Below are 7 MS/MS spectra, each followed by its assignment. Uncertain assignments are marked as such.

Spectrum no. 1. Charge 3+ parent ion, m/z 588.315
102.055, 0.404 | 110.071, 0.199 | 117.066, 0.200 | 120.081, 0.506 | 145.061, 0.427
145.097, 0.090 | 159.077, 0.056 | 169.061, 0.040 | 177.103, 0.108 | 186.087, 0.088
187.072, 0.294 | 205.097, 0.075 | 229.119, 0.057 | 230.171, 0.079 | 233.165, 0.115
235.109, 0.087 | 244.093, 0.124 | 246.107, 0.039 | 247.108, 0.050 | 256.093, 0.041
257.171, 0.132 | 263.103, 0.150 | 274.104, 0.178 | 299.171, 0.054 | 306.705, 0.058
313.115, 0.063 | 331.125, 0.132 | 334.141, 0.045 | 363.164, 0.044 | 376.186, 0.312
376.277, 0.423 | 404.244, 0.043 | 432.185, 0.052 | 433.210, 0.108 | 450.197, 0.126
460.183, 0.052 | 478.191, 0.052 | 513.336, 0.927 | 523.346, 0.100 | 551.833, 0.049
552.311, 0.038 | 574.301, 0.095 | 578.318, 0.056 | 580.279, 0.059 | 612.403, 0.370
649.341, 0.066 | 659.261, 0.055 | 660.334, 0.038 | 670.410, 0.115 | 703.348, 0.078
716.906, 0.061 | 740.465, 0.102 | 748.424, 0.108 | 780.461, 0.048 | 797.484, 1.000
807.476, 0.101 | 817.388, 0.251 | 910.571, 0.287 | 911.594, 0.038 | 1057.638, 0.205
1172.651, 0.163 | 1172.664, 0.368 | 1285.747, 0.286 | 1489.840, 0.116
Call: SGEGFIDFIGQVHK[TMT6plex] - 99%
Modifications: a TMT 6/10/11-plex tag on K14
Calculated monoisotopic mass: 1761.9253 Da
Share of listed intensity explained: 83%
Residues whose order the peaks leave open: S1-G2
Assignments:
102.055, 0.404 (imm. E) | 110.071, 0.199 (imm. H) | 117.066, 0.200 (a2) | 120.081, 0.506 (imm. F) | 145.061, 0.427 (b2)
145.097, 0.090 (unassigned) | 159.077, 0.056 (int GE-CO) | 169.061, 0.040 (int GE-H2O) | 177.103, 0.108 (int GF-CO) | 186.087, 0.088 (int GQ)
187.072, 0.294 (int GE) | 205.097, 0.075 (int GF) | 229.119, 0.057 (int ID) | 230.171, 0.079 (cleaved tag) | 233.165, 0.115 (unassigned)
235.109, 0.087 (int DF-CO) | 244.093, 0.124 (int GEG) | 246.107, 0.039 (a3) | 247.108, 0.050 (unassigned) | 256.093, 0.041 (b3-H2O)
257.171, 0.132 (y2++) | 263.103, 0.150 (int DF) | 274.104, 0.178 (b3) | 299.171, 0.054 (int IGQ) | 306.705, 0.058 (y3++)
313.115, 0.063 (b4-H2O) | 331.125, 0.132 (b4) | 334.141, 0.045 (int EGF) | 363.164, 0.044 (unassigned) | 376.186, 0.312 (int FID)
376.277, 0.423 (y1) | 404.244, 0.043 (unassigned) | 432.185, 0.052 (unassigned) | 433.210, 0.108 (int GFID) | 450.197, 0.126 (a5)
460.183, 0.052 (b5-H2O) | 478.191, 0.052 (b5) | 513.336, 0.927 (y2) | 523.346, 0.100 (unassigned) | 551.833, 0.049 (unassigned)
552.311, 0.038 (unassigned) | 574.301, 0.095 (unassigned) | 578.318, 0.056 (y8-NH3++) | 580.279, 0.059 (unassigned) | 612.403, 0.370 (y3)
649.341, 0.066 (unassigned) | 659.261, 0.055 (unassigned) | 660.334, 0.038 (unassigned) | 670.410, 0.115 (unassigned) | 703.348, 0.078 (unassigned)
716.906, 0.061 (y10++) | 740.465, 0.102 (y4) | 748.424, 0.108 (unassigned) | 780.461, 0.048 (y5-NH3) | 797.484, 1.000 (y5)
807.476, 0.101 (unassigned) | 817.388, 0.251 (unassigned) | 910.571, 0.287 (y6) | 911.594, 0.038 (unassigned) | 1057.638, 0.205 (y7)
1172.651, 0.163 (unassigned) | 1172.664, 0.368 (y8) | 1285.747, 0.286 (y9) | 1489.840, 0.116 (y11)

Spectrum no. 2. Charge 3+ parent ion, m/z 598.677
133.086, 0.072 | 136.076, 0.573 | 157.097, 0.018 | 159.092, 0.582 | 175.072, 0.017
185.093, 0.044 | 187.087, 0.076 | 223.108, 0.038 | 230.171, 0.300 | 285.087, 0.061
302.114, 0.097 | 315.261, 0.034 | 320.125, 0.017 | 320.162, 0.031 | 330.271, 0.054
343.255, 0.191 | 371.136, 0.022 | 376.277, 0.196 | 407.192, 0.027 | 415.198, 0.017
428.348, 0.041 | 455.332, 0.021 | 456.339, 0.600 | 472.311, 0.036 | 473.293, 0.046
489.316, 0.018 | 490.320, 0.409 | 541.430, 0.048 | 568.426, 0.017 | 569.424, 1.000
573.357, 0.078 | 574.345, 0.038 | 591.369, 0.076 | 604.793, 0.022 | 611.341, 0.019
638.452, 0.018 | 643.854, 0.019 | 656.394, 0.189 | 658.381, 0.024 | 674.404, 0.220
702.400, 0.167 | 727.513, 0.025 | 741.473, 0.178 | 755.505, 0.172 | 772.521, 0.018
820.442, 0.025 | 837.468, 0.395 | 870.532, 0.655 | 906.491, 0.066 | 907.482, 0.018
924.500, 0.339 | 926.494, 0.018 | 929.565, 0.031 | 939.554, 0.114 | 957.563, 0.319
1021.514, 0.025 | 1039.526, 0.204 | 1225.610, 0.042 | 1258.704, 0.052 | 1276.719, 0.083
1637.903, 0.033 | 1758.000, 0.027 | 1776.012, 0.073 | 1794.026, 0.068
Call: [TMT6plex]-LIIWDSYT[Dehydrated]TNK[TMT6plex] - 85% / none of these - 15%
Modifications: a TMT 6/10/11-plex tag on the N-terminus, dehydration on T8 and a TMT 6/10/11-plex tag on K11
Calculated monoisotopic mass: 1793.0129 Da
Share of listed intensity explained: 86%
Residues whose order the peaks leave open: none
Assignments:
133.086, 0.072 (unassigned) | 136.076, 0.573 (imm. Y) | 157.097, 0.018 (int T[Dehydrated]T-CO) | 159.092, 0.582 (imm. W) | 175.072, 0.017 (unassigned)
185.093, 0.044 (int T[Dehydrated]T) | 187.087, 0.076 (unassigned) | 223.108, 0.038 (unassigned) | 230.171, 0.300 (cleaved tag) | 285.087, 0.061 (unassigned)
302.114, 0.097 (int WD) | 315.261, 0.034 (a1) | 320.125, 0.017 (unassigned) | 320.162, 0.031 (unassigned) | 330.271, 0.054 (unassigned)
343.255, 0.191 (b1) | 371.136, 0.022 (unassigned) | 376.277, 0.196 (y1) | 407.192, 0.027 (unassigned) | 415.198, 0.017 (int IWD)
428.348, 0.041 (a2) | 455.332, 0.021 (unassigned) | 456.339, 0.600 (b2) | 472.311, 0.036 (y2-H2O) | 473.293, 0.046 (y2-NH3)
489.316, 0.018 (unassigned) | 490.320, 0.409 (y2) | 541.430, 0.048 (a3) | 568.426, 0.017 (unassigned) | 569.424, 1.000 (b3)
573.357, 0.078 (y3-H2O) | 574.345, 0.038 (y3-NH3) | 591.369, 0.076 (y3) | 604.793, 0.022 (y8-NH3++) | 611.341, 0.019 (unassigned)
638.452, 0.018 (unassigned) | 643.854, 0.019 (unassigned) | 656.394, 0.189 (y4-H2O) | 658.381, 0.024 (unassigned) | 674.404, 0.220 (y4)
702.400, 0.167 (unassigned) | 727.513, 0.025 (a4) | 741.473, 0.178 (unassigned) | 755.505, 0.172 (b4) | 772.521, 0.018 (unassigned)
820.442, 0.025 (y5-NH3) | 837.468, 0.395 (y5) | 870.532, 0.655 (b5) | 906.491, 0.066 (y6-H2O) | 907.482, 0.018 (y6-NH3)
924.500, 0.339 (y6) | 926.494, 0.018 (unassigned) | 929.565, 0.031 (a6) | 939.554, 0.114 (b6-H2O) | 957.563, 0.319 (b6)
1021.514, 0.025 (y7-H2O) | 1039.526, 0.204 (y7) | 1225.610, 0.042 (y8) | 1258.704, 0.052 (unassigned) | 1276.719, 0.083 (unassigned)
1637.903, 0.033 (unassigned) | 1758.000, 0.027 (unassigned) | 1776.012, 0.073 (unassigned) | 1794.026, 0.068 (precursor)

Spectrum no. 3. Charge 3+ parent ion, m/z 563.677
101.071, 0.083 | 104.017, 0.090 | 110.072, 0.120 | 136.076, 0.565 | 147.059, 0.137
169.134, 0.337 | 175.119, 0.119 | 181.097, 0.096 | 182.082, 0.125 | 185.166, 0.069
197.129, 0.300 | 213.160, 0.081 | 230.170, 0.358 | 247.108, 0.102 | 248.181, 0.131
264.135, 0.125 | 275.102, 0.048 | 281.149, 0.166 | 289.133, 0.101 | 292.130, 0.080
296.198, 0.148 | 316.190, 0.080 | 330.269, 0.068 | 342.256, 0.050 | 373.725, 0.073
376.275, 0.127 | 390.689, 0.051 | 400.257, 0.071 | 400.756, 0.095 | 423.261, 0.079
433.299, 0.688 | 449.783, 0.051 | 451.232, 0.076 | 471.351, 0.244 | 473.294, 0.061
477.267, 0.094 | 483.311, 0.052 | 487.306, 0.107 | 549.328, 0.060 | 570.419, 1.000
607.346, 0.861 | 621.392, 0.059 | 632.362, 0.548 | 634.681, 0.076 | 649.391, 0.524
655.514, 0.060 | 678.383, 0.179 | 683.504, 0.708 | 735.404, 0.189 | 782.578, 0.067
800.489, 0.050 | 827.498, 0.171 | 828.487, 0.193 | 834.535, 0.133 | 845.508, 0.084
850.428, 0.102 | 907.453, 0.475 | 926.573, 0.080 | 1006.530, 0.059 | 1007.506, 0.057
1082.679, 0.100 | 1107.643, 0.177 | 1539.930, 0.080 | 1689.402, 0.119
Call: K[TMT6plex]LVIVGDGAC[Propionamide]GK[TMT6plex] - 80% / [TMT6plex]-KLVIVGDGAC[Propionamide]GK[TMT6plex] - 20%
The fragments leave the site open.
Assignments, assuming the first:
101.071, 0.083 (unassigned) | 104.017, 0.090 (unassigned) | 110.072, 0.120 (unassigned) | 136.076, 0.565 (unassigned) | 147.059, 0.137 (unassigned)
169.134, 0.337 (unassigned) | 175.119, 0.119 (unassigned) | 181.097, 0.096 (unassigned) | 182.082, 0.125 (unassigned) | 185.166, 0.069 (int LV-CO)
197.129, 0.300 (unassigned) | 213.160, 0.081 (int LV) | 230.170, 0.358 (cleaved tag) | 247.108, 0.102 (unassigned) | 248.181, 0.131 (unassigned)
264.135, 0.125 (unassigned) | 275.102, 0.048 (unassigned) | 281.149, 0.166 (unassigned) | 289.133, 0.101 (unassigned) | 292.130, 0.080 (unassigned)
296.198, 0.148 (unassigned) | 316.190, 0.080 (unassigned) | 330.269, 0.068 (a1) | 342.256, 0.050 (b4++) | 373.725, 0.073 (unassigned)
376.275, 0.127 (y1) | 390.689, 0.051 (unassigned) | 400.257, 0.071 (unassigned) | 400.756, 0.095 (unassigned) | 423.261, 0.079 (unassigned)
433.299, 0.688 (y2) | 449.783, 0.051 (unassigned) | 451.232, 0.076 (unassigned) | 471.351, 0.244 (b2) | 473.294, 0.061 (unassigned)
477.267, 0.094 (unassigned) | 483.311, 0.052 (unassigned) | 487.306, 0.107 (unassigned) | 549.328, 0.060 (unassigned) | 570.419, 1.000 (b3)
607.346, 0.861 (y3) | 621.392, 0.059 (unassigned) | 632.362, 0.548 (unassigned) | 634.681, 0.076 (unassigned) | 649.391, 0.524 (unassigned)
655.514, 0.060 (unassigned) | 678.383, 0.179 (y4) | 683.504, 0.708 (b4) | 735.404, 0.189 (y5) | 782.578, 0.067 (b5)
800.489, 0.050 (unassigned) | 827.498, 0.171 (unassigned) | 828.487, 0.193 (unassigned) | 834.535, 0.133 (unassigned) | 845.508, 0.084 (unassigned)
850.428, 0.102 (y6) | 907.453, 0.475 (y7) | 926.573, 0.080 (unassigned) | 1006.530, 0.059 (y8) | 1007.506, 0.057 (unassigned)
1082.679, 0.100 (b9) | 1107.643, 0.177 (unassigned) | 1539.930, 0.080 (unassigned) | 1689.402, 0.119 (unassigned)

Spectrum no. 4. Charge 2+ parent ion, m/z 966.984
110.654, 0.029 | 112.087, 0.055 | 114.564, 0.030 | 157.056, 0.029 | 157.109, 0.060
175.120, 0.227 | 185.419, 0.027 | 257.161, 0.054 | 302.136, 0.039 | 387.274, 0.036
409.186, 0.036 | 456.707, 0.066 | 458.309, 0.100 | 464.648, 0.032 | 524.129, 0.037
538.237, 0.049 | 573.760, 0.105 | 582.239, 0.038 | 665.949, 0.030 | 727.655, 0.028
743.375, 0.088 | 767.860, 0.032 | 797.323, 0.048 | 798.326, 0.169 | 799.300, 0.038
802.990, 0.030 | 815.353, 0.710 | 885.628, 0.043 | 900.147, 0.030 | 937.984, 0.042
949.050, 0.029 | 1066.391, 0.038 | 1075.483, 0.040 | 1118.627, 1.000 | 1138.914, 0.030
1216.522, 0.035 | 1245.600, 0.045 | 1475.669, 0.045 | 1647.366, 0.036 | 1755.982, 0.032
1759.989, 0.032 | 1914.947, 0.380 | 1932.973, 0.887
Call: RPSANC[Propionamide]DPYAVTEAIVR - 90%
Modifications: propionamide on C6
Calculated monoisotopic mass: 1931.9523 Da
Share of listed intensity explained: 73%
Residues whose order the peaks leave open: R1-D7, V11-E13, I15-V16
Assignments:
110.654, 0.029 (unassigned) | 112.087, 0.055 (imm. R-NH3) | 114.564, 0.030 (unassigned) | 157.056, 0.029 (unassigned) | 157.109, 0.060 (y1-H2O)
175.120, 0.227 (y1) | 185.419, 0.027 (unassigned) | 257.161, 0.054 (y2-NH3) | 302.136, 0.039 (int TEA) | 387.274, 0.036 (y3)
409.186, 0.036 (unassigned) | 456.707, 0.066 (b8++) | 458.309, 0.100 (y4) | 464.648, 0.032 (unassigned) | 524.129, 0.037 (unassigned)
538.237, 0.049 (b9++) | 573.760, 0.105 (b10++) | 582.239, 0.038 (unassigned) | 665.949, 0.030 (unassigned) | 727.655, 0.028 (unassigned)
743.375, 0.088 (unassigned) | 767.860, 0.032 (unassigned) | 797.323, 0.048 (unassigned) | 798.326, 0.169 (b7-NH3) | 799.300, 0.038 (unassigned)
802.990, 0.030 (unassigned) | 815.353, 0.710 (b7) | 885.628, 0.043 (unassigned) | 900.147, 0.030 (unassigned) | 937.984, 0.042 (unassigned)
949.050, 0.029 (unassigned) | 1066.391, 0.038 (unassigned) | 1075.483, 0.040 (unassigned) | 1118.627, 1.000 (y10) | 1138.914, 0.030 (unassigned)
1216.522, 0.035 (unassigned) | 1245.600, 0.045 (unassigned) | 1475.669, 0.045 (b13) | 1647.366, 0.036 (unassigned) | 1755.982, 0.032 (unassigned)
1759.989, 0.032 (unassigned) | 1914.947, 0.380 (unassigned) | 1932.973, 0.887 (precursor)

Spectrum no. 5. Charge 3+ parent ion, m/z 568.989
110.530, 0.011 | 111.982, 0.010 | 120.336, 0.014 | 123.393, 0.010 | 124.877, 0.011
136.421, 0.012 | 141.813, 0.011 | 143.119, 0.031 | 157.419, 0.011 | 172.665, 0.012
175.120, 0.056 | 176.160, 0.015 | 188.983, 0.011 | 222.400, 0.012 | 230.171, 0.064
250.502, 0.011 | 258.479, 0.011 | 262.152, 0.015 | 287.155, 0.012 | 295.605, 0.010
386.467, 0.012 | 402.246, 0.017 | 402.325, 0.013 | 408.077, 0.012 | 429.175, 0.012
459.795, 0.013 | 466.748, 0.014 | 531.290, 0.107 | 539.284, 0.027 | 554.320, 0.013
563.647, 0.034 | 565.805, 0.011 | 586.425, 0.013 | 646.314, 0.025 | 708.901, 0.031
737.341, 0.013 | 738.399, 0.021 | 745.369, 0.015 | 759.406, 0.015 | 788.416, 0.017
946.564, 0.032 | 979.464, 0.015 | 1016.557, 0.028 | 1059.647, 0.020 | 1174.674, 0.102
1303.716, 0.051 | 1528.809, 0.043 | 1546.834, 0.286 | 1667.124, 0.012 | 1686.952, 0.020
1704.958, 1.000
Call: [TMT6plex]-TK[TMT6plex]EEIN[Deamidated]ELNR - 99%
Modifications: a TMT 6/10/11-plex tag on the N-terminus, a TMT 6/10/11-plex tag on K2 and deamidation on N6
Calculated monoisotopic mass: 1703.9460 Da
Share of listed intensity explained: 63%
From protein: Keratin, type II cuticular Hb5 (Krt85, Q9Z2T6)
Protein's organism: Mus musculus
Residues whose order the peaks leave open: T1-E4
Assignments:
110.530, 0.011 (unassigned) | 111.982, 0.010 (unassigned) | 120.336, 0.014 (unassigned) | 123.393, 0.010 (unassigned) | 124.877, 0.011 (unassigned)
136.421, 0.012 (unassigned) | 141.813, 0.011 (unassigned) | 143.119, 0.031 (unassigned) | 157.419, 0.011 (unassigned) | 172.665, 0.012 (unassigned)
175.120, 0.056 (y1) | 176.160, 0.015 (unassigned) | 188.983, 0.011 (unassigned) | 222.400, 0.012 (unassigned) | 230.171, 0.064 (cleaved tag)
250.502, 0.011 (unassigned) | 258.479, 0.011 (unassigned) | 262.152, 0.015 (unassigned) | 287.155, 0.012 (unassigned) | 295.605, 0.010 (unassigned)
386.467, 0.012 (unassigned) | 402.246, 0.017 (y3) | 402.325, 0.013 (unassigned) | 408.077, 0.012 (unassigned) | 429.175, 0.012 (unassigned)
459.795, 0.013 (unassigned) | 466.748, 0.014 (unassigned) | 531.290, 0.107 (y4) | 539.284, 0.027 (unassigned) | 554.320, 0.013 (unassigned)
563.647, 0.034 (unassigned) | 565.805, 0.011 (unassigned) | 586.425, 0.013 (unassigned) | 646.314, 0.025 (y5) | 708.901, 0.031 (b8++)
737.341, 0.013 (unassigned) | 738.399, 0.021 (unassigned) | 745.369, 0.015 (unassigned) | 759.406, 0.015 (y6) | 788.416, 0.017 (unassigned)
946.564, 0.032 (b4) | 979.464, 0.015 (unassigned) | 1016.557, 0.028 (unassigned) | 1059.647, 0.020 (b5) | 1174.674, 0.102 (b6)
1303.716, 0.051 (b7) | 1528.809, 0.043 (unassigned) | 1546.834, 0.286 (unassigned) | 1667.124, 0.012 (unassigned) | 1686.952, 0.020 (unassigned)
1704.958, 1.000 (precursor)

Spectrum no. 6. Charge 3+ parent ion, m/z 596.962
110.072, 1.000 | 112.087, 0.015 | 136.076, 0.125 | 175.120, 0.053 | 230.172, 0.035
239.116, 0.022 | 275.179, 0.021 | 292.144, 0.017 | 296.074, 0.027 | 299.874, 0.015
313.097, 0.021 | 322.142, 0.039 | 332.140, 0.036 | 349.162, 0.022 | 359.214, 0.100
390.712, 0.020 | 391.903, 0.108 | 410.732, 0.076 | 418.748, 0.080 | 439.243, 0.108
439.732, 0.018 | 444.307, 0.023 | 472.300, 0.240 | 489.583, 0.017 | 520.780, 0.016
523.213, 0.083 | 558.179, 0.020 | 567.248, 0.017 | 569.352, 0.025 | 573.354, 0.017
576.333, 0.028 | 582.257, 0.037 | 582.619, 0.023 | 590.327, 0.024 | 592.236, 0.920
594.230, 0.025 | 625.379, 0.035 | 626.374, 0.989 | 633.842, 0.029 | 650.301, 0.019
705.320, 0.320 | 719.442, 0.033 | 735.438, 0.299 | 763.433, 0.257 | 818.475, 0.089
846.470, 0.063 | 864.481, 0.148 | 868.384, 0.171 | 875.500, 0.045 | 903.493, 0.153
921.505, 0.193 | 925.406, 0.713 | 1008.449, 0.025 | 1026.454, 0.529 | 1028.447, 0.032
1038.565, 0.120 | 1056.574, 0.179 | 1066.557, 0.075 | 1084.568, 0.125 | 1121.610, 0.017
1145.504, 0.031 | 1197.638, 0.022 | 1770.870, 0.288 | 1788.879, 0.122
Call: [TMT6plex]-ELPGHTGYLS[Dehydrated]C[Propionamide]C[Propionamide]R - 90%
Modifications: a TMT 6/10/11-plex tag on the N-terminus, dehydration on S10, propionamide on C11 and propionamide on C12
Calculated monoisotopic mass: 1787.8650 Da
Share of listed intensity explained: 84%
Residues whose order the peaks leave open: none
Assignments:
110.072, 1.000 (imm. H) | 112.087, 0.015 (imm. R-NH3) | 136.076, 0.125 (imm. Y) | 175.120, 0.053 (y1) | 230.172, 0.035 (cleaved tag)
239.116, 0.022 (int HT) | 275.179, 0.021 (unassigned) | 292.144, 0.017 (int PGH) | 296.074, 0.027 (unassigned) | 299.874, 0.015 (unassigned)
313.097, 0.021 (unassigned) | 322.142, 0.039 (int TGY) | 332.140, 0.036 (y2-NH3) | 349.162, 0.022 (unassigned) | 359.214, 0.100 (b1)
390.712, 0.020 (unassigned) | 391.903, 0.108 (unassigned) | 410.732, 0.076 (unassigned) | 418.748, 0.080 (unassigned) | 439.243, 0.108 (unassigned)
439.732, 0.018 (unassigned) | 444.307, 0.023 (a2) | 472.300, 0.240 (b2) | 489.583, 0.017 (unassigned) | 520.780, 0.016 (unassigned)
523.213, 0.083 (y3) | 558.179, 0.020 (unassigned) | 567.248, 0.017 (unassigned) | 569.352, 0.025 (b3) | 573.354, 0.017 (unassigned)
576.333, 0.028 (unassigned) | 582.257, 0.037 (y9++) | 582.619, 0.023 (unassigned) | 590.327, 0.024 (b9-H2O++) | 592.236, 0.920 (y4)
594.230, 0.025 (unassigned) | 625.379, 0.035 (unassigned) | 626.374, 0.989 (b4) | 633.842, 0.029 (b10++) | 650.301, 0.019 (unassigned)
705.320, 0.320 (y5) | 719.442, 0.033 (unassigned) | 735.438, 0.299 (a5) | 763.433, 0.257 (b5) | 818.475, 0.089 (unassigned)
846.470, 0.063 (b6-H2O) | 864.481, 0.148 (b6) | 868.384, 0.171 (y6) | 875.500, 0.045 (unassigned) | 903.493, 0.153 (b7-H2O)
921.505, 0.193 (b7) | 925.406, 0.713 (y7) | 1008.449, 0.025 (y8-H2O) | 1026.454, 0.529 (y8) | 1028.447, 0.032 (unassigned)
1038.565, 0.120 (unassigned) | 1056.574, 0.179 (a8) | 1066.557, 0.075 (b8-H2O) | 1084.568, 0.125 (b8) | 1121.610, 0.017 (unassigned)
1145.504, 0.031 (y9-H2O) | 1197.638, 0.022 (unassigned) | 1770.870, 0.288 (unassigned) | 1788.879, 0.122 (precursor)

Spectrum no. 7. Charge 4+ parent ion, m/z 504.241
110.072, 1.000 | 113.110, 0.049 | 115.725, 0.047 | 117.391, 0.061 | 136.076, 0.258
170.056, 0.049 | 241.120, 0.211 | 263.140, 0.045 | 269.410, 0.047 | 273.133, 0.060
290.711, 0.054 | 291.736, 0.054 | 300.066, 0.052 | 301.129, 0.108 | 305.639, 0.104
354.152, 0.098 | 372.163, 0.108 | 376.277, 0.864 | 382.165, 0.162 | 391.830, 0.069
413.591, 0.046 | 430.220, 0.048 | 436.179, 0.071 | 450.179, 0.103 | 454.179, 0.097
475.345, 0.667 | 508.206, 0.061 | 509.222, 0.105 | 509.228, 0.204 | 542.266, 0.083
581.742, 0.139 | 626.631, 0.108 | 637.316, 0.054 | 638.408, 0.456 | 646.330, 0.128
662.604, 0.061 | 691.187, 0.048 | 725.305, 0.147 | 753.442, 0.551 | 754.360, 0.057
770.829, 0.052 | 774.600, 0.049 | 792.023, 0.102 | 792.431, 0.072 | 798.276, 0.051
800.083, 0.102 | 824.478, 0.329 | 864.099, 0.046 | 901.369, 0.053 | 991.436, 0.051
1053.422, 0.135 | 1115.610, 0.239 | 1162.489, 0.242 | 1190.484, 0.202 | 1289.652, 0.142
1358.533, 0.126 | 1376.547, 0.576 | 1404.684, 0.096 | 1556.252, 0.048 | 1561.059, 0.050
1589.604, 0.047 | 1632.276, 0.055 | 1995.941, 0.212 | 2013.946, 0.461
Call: HYAHTDC[Propionamide]PGHADYVK[TMT6plex] - 99%
Modifications: propionamide on C7 and a TMT 6/10/11-plex tag on K15
Calculated monoisotopic mass: 2012.9366 Da
Share of listed intensity explained: 70%
From protein: Elongation factor Tu, mitochondrial (Tufm, Q8BFR5)
Protein's organism: Mus musculus
Residues whose order the peaks leave open: H1-Y2, P8-G9
Assignments:
110.072, 1.000 (imm. H) | 113.110, 0.049 (unassigned) | 115.725, 0.047 (unassigned) | 117.391, 0.061 (unassigned) | 136.076, 0.258 (imm. Y)
170.056, 0.049 (unassigned) | 241.120, 0.211 (unassigned) | 263.140, 0.045 (int YV) | 269.410, 0.047 (unassigned) | 273.133, 0.060 (a2)
290.711, 0.054 (unassigned) | 291.736, 0.054 (unassigned) | 300.066, 0.052 (unassigned) | 301.129, 0.108 (b2) | 305.639, 0.104 (b5++)
354.152, 0.098 (unassigned) | 372.163, 0.108 (b3) | 376.277, 0.864 (y1) | 382.165, 0.162 (unassigned) | 391.830, 0.069 (unassigned)
413.591, 0.046 (unassigned) | 430.220, 0.048 (unassigned) | 436.179, 0.071 (unassigned) | 450.179, 0.103 (b7++) | 454.179, 0.097 (unassigned)
475.345, 0.667 (y2) | 508.206, 0.061 (unassigned) | 509.222, 0.105 (unassigned) | 509.228, 0.204 (b4) | 542.266, 0.083 (unassigned)
581.742, 0.139 (unassigned) | 626.631, 0.108 (unassigned) | 637.316, 0.054 (unassigned) | 638.408, 0.456 (y3) | 646.330, 0.128 (unassigned)
662.604, 0.061 (unassigned) | 691.187, 0.048 (unassigned) | 725.305, 0.147 (b6) | 753.442, 0.551 (y4) | 754.360, 0.057 (unassigned)
770.829, 0.052 (unassigned) | 774.600, 0.049 (unassigned) | 792.023, 0.102 (unassigned) | 792.431, 0.072 (unassigned) | 798.276, 0.051 (unassigned)
800.083, 0.102 (unassigned) | 824.478, 0.329 (y5) | 864.099, 0.046 (unassigned) | 901.369, 0.053 (unassigned) | 991.436, 0.051 (unassigned)
1053.422, 0.135 (b9) | 1115.610, 0.239 (y8) | 1162.489, 0.242 (a10) | 1190.484, 0.202 (b10) | 1289.652, 0.142 (y9)
1358.533, 0.126 (b12-H2O) | 1376.547, 0.576 (b12) | 1404.684, 0.096 (y10) | 1556.252, 0.048 (unassigned) | 1561.059, 0.050 (unassigned)
1589.604, 0.047 (unassigned) | 1632.276, 0.055 (unassigned) | 1995.941, 0.212 (unassigned) | 2013.946, 0.461 (precursor)

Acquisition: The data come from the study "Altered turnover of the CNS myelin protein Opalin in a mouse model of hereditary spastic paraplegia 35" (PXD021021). This sample is of Mus musculus origin. The digest was prepared with trypsin. Instrument for these spectra: LTQ Orbitrap Velos. Where isotope peaks gave a fragment's charge, it was converted to its singly charged m/z.